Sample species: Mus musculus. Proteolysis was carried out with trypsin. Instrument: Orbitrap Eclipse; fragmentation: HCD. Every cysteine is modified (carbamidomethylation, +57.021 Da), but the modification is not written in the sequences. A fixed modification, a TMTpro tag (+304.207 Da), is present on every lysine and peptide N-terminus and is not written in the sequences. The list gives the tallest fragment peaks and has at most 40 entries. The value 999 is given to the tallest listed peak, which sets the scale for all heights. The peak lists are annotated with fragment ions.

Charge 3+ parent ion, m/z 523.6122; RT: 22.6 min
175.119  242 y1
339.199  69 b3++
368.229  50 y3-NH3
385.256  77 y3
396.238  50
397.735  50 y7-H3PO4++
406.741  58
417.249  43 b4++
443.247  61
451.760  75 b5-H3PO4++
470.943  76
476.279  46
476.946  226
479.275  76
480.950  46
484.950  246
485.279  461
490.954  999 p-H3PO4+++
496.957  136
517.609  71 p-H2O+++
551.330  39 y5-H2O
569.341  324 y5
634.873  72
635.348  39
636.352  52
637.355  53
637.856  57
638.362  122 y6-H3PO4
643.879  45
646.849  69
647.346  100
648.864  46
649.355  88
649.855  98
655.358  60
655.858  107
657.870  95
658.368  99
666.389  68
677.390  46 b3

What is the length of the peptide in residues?
A total of 10 residues.

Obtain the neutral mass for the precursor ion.
1567.815 Da, obtained as 3 × (m/z − 1.00728).

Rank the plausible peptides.
TRDRS(+79.97)PSPLR - secure

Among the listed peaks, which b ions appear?
b3 and b4.

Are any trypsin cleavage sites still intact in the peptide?
2, on the C-terminal side of R2 and R4.

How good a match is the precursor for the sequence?
The m/z calculates to 523.6125, so the error is -0.6 ppm.